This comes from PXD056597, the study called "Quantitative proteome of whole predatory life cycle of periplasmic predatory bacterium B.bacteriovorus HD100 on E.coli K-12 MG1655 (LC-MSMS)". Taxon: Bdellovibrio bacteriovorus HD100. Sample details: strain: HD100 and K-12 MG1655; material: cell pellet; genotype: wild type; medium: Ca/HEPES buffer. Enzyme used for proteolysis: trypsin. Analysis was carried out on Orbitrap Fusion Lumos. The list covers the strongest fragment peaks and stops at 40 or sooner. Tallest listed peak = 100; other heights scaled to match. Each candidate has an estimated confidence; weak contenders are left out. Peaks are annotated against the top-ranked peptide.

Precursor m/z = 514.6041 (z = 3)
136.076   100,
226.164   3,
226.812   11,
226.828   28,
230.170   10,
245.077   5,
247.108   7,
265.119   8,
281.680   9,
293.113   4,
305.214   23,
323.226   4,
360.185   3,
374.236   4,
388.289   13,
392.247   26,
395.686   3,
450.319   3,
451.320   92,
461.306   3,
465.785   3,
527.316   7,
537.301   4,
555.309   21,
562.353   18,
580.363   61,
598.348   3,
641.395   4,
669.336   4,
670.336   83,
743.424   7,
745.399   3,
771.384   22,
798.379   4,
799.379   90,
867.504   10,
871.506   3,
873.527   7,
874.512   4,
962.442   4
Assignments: 451.32: y(1) +K[TMTpro] | 226.16: y(1)++ | 580.36: y(2) +E | 743.42: y(3) +Y | 392.25: b(1) +[TMTpro]-S | 555.31: b(2) +Y | 670.34: b(3) +D | 799.38: b(4) +E | 962.44: b(5) +Y | 562.35: y(2)-H2O | 281.68: y(2)-H2O++ | 537.30: b(2)-H2O | 527.32: a(2) | 771.38: a(4) | 245.08: internal-DE | 265.12: internal-EY-CO | 293.11: internal-EY | 136.08: Imm-Y | 305.21: tag ion
Assignment: [TMTpro]-SYDEYEK[TMTpro]
Conf.: near certain, 99%
PTMs: a TMTpro tag on the N-terminus and a TMTpro tag on K7 | Elemental formula: C57[13C]14H106N10[15N]4O23 | Bond coverage: 6 of 6 | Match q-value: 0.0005 | Source protein: Putative lipoprotein (Bd0275, Q6MR26) | Location: 123-129 | Measured neutral mass: 1540.790 Da | Stretches of unproven order: none